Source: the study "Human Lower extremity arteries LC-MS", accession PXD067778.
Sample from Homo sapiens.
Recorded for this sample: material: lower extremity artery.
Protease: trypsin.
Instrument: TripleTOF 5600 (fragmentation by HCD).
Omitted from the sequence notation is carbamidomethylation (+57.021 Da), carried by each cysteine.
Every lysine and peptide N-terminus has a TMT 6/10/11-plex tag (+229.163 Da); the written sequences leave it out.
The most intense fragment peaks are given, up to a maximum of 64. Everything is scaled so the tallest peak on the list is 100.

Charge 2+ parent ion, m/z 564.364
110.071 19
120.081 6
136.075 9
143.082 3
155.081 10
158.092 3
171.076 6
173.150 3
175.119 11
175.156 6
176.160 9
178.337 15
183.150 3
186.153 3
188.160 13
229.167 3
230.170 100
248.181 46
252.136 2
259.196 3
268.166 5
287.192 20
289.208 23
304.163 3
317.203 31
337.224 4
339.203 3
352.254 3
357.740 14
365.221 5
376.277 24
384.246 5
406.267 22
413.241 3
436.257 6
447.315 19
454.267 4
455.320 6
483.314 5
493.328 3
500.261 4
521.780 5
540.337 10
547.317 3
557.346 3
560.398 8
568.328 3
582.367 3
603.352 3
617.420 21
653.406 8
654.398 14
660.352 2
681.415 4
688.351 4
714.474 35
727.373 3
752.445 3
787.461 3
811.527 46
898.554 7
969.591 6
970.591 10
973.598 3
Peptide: SPPGLAK - 0.99
Modifications: only the fixed ones | Calculated monoisotopic mass: 1126.7116 Da | Matched intensity: 56% | Bonds covered: 6 of 6 | From protein: Tensin-1 (TNS1, Q9HBL0) | Species: Homo sapiens | Measured neutral mass: 1126.713 Da
Marked peaks: 230.170 -> whole tag; 252.136 -> internal-PPG; 268.166 -> internal-PGL; 289.208 -> a1; 317.203 -> b1; 339.203 -> internal-PGLA; 357.740 -> y5 2+; 365.221 -> internal-PPGL; 376.277 -> y1; 406.267 -> y6 2+; 436.257 -> internal-PPGLA; 447.315 -> y2; 483.314 -> a3; 540.337 -> a4; 560.398 -> y3; 568.328 -> b4; 617.420 -> y4; 681.415 -> b5; 714.474 -> y5; 811.527 -> y6